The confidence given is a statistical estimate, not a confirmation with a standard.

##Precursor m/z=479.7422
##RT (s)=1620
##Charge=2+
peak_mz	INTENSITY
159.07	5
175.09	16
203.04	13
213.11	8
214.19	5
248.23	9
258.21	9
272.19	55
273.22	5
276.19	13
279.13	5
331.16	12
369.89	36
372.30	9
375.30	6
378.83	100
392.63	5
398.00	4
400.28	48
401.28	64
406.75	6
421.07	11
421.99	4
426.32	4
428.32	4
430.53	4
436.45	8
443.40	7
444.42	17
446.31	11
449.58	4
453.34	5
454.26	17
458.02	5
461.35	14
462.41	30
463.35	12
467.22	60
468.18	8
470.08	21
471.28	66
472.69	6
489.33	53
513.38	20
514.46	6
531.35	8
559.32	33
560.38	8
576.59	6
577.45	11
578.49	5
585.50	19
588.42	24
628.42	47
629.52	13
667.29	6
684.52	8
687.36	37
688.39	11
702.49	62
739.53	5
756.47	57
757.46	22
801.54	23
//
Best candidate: AMQDIQPR - high
Modifications: none
Molecular formula: C39H67N13O13S
Precursor error: -0.4 ppm
Cleavages seen: 6 of 7
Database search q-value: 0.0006
Residues whose order the peaks leave open: P7-R8
Ion assignments: a2 or y1 (175.09), b2 (203.04), y2 (272.19), b3 (331.16), y6(2+) (378.83), y3 (400.28), b4-18 (428.32), y7(2+) (444.42), b4 (446.31), y4 (513.38), y4 M+1 (514.46), a5 (531.35), b5 (559.32), b5 M+1 (560.38), y5 (628.42), y5 M+1 (629.52), b6 (687.36), b6 M+1 (688.39), y6 (756.47), y6 M+1 (757.46)

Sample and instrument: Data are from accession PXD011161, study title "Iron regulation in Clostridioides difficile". Taxonomy: Clostridioides difficile 050-P50-2011. Conditions of this sample: material: cells (cytoplasmic proteome); genotype: wild type; treatment: low iron; dose: 0.2 µM iron; time: exponential growth phase; medium: Clostridium difficile minimal medium (CDMM). Proteolysis was carried out with trypsin. MS2 spectra: CID, acquired on LTQ Orbitrap Elite. The fragment scans are low resolution (about ±0.5 m/z).